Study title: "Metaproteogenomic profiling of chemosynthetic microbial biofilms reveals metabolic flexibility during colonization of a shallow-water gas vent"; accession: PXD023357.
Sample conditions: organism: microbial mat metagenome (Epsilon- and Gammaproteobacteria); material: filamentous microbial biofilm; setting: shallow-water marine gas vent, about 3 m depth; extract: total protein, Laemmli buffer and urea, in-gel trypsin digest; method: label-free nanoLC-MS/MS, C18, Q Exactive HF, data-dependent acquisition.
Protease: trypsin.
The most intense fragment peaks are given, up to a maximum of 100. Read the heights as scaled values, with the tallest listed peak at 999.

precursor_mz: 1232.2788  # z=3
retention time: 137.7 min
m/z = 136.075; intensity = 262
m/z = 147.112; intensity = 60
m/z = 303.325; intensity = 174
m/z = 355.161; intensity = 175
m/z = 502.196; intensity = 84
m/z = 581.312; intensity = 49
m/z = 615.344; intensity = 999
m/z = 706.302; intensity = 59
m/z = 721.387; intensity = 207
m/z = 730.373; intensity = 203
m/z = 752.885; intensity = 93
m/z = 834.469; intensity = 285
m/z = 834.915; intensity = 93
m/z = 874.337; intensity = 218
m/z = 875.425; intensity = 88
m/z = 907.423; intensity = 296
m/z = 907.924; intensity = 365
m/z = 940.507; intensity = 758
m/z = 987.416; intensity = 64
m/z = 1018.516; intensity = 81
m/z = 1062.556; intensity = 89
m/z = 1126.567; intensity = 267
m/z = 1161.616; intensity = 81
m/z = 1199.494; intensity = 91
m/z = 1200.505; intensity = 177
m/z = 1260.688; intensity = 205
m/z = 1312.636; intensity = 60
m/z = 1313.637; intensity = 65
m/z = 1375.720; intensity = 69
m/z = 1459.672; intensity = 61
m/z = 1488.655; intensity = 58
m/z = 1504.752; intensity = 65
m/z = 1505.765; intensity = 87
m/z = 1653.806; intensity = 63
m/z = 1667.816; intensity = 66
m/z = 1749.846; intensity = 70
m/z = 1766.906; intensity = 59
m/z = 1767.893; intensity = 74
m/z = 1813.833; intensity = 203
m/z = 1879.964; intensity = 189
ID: IIDEHIIGGNVVDEYVIPEQM[Oxidation]WGEAIDPATQVK [90%]
Mods: oxidation on M21 | Theoretical neutral mass: 3693.8236 Da | Error: -2.5 ppm | Bond coverage: 12 of 32 | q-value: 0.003 | Neutral mass: 3693.815 Da
Fragment matches: 136.075 immonium Y; 147.112 y1; 355.161 internal PEQ; 502.196 internal PEQM[Oxidation]; 581.312 b11^2; 721.387 b6; 752.885 b14^2; 834.469 b7; 875.425 b16-NH3^2; 940.507 b17^2; 1062.556 b10; 1161.616 b11; 1260.688 b12; 1312.636 b23^2; 1375.720 b13; 1504.752 b14; 1505.765 b14 isotope; 1667.816 b15; 1749.846 b16-NH3; 1766.906 b16; 1879.964 b17